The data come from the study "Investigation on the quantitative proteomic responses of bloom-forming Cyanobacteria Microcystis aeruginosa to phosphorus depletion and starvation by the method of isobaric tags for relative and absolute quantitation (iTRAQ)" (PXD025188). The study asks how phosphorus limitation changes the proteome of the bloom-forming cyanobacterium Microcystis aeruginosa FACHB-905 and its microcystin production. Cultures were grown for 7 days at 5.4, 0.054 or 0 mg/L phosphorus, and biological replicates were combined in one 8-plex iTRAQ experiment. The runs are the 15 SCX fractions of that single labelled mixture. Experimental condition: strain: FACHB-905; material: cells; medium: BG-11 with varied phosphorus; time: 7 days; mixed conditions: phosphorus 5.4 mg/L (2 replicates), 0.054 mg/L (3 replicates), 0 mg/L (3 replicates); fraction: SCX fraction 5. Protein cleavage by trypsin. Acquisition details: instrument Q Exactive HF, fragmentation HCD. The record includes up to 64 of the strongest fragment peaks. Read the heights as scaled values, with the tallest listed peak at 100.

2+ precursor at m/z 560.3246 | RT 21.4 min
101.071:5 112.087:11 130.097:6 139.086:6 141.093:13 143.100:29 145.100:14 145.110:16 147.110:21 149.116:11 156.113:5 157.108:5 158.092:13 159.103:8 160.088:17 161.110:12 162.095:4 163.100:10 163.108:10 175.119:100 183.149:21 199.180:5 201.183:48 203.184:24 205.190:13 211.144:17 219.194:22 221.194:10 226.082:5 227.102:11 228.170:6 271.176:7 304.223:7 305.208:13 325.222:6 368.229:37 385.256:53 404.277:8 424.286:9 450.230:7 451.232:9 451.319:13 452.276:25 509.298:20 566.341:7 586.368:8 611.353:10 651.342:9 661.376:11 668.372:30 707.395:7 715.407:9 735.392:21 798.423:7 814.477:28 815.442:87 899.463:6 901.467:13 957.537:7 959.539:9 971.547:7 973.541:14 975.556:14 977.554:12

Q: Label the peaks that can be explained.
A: 175.119 = y1, 385.256 = y3, 611.353 = y5, 668.372 = y6, 452.276 = b1, 509.298 = b2, 735.392 = b4, 157.108 = y1-H2O, 158.092 = y1-NH3, 271.176 = y2-NH3, 368.229 = y3-NH3, 651.342 = y6-NH3, 424.286 = a1, 112.087 = immonium R-NH3

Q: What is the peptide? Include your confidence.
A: (+304.21)-FGPEPIR [fairly high]

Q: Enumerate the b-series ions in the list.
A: b1, b2 and b4.

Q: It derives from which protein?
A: Pyruvate-flavodoxin oxidoreductase (MAE_38140, B0JPR2), residues 472 to 478.